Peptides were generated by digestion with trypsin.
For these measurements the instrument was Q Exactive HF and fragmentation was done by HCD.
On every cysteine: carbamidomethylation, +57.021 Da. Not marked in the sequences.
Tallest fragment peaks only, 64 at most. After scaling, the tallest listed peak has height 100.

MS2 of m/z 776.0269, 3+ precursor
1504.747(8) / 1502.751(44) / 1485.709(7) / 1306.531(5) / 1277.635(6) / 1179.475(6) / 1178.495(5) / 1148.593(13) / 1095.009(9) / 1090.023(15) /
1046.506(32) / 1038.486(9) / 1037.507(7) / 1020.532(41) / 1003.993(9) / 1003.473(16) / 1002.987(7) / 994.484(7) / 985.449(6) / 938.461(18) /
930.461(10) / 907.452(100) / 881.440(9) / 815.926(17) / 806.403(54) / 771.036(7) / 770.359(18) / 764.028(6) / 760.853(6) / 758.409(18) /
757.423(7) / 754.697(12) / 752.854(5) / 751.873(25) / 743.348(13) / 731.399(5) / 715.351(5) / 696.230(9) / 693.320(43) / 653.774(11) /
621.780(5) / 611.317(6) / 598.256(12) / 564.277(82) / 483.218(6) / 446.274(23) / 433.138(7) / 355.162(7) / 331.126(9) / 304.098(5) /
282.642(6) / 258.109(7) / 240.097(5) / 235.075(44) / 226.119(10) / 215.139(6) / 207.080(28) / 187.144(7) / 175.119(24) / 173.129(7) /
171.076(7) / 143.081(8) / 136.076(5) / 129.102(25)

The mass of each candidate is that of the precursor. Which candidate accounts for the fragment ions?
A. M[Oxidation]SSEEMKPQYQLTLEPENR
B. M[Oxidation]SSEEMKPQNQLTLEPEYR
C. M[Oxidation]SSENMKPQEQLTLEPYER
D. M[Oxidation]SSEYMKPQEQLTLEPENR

Candidate C: M[Oxidation]SSENMKPQEQLTLEPYER. b and y ions matched in the spectrum: 6 for A, 17 for B, 21 for C and 6 for D.

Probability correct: 99%
Peak annotations: y7 907.452; y4 564.277; y6 806.403; b2 235.075; y12 1502.751; y5 693.320; y8 1020.532; y17^2+ 1046.506; a2 207.080; y12^2+ 751.873; y1 175.119; y15^2+ 938.461; precursor-17^3+ 770.359; y13^2+ 815.926; y18^2+ 1090.023; y9 1148.593; precursor-64^3+ 754.697; b11^2+ 653.774; int PQ 226.119; int SEN 331.126; y14^2+ 881.440; b6 696.230; y16-17^2+ 994.484; y16^2+ 1002.987; b3-64 258.109; y12-17 1485.709; int LT-28 187.144; b4-18 433.138; int PQE 355.162; b2-64 171.076; y17-18^2+ 1037.507; int PQEQ 483.218; int LT 215.139; y4^2+ 282.642; y10 1277.635; b3-18 304.098; b11 1306.531; immonium Y 136.076